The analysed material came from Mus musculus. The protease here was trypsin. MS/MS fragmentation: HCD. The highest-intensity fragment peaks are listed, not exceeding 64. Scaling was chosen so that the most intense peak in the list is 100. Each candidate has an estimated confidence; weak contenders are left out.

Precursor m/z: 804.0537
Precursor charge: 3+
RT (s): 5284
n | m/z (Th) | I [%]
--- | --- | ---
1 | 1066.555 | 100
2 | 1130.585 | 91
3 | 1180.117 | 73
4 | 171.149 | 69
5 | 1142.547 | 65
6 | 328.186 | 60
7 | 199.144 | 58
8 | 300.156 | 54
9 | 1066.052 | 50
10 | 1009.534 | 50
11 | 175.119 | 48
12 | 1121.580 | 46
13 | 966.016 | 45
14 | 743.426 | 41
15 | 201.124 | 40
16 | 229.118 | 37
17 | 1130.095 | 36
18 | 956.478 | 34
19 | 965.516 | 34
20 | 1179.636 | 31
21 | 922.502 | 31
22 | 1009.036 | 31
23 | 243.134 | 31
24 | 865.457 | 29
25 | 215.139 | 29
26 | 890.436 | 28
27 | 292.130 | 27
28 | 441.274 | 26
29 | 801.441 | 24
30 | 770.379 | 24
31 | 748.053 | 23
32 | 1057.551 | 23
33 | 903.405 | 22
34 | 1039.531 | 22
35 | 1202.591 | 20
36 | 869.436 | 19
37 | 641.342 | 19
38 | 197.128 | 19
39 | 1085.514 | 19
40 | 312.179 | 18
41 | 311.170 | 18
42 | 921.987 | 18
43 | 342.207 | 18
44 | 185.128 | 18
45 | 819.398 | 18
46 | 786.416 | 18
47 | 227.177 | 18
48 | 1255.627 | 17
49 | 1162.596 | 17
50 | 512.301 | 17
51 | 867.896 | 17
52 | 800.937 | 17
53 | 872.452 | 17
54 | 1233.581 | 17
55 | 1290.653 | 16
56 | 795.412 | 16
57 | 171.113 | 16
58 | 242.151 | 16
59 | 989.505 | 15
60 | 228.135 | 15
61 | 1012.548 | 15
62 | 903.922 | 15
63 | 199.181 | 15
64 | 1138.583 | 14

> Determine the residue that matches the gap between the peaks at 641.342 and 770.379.
The residue matching the gap of 129.037 is glutamate (E), residue mass 129.043.

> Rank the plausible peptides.
  GLYSALAGFC[Carbamidomethyl]DIGESVEETVHR (0.99)

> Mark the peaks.
1142.547 [y10], 175.119 [y1], 956.478 [y8], 770.379 [y6], 903.405 [y16^2], 869.436 [y7], 641.342 [y5], 1085.514 [y9], 312.179 [y2], 1255.627 [y11], 512.301 [y4], 867.896 [y15^2], 171.113 [b2]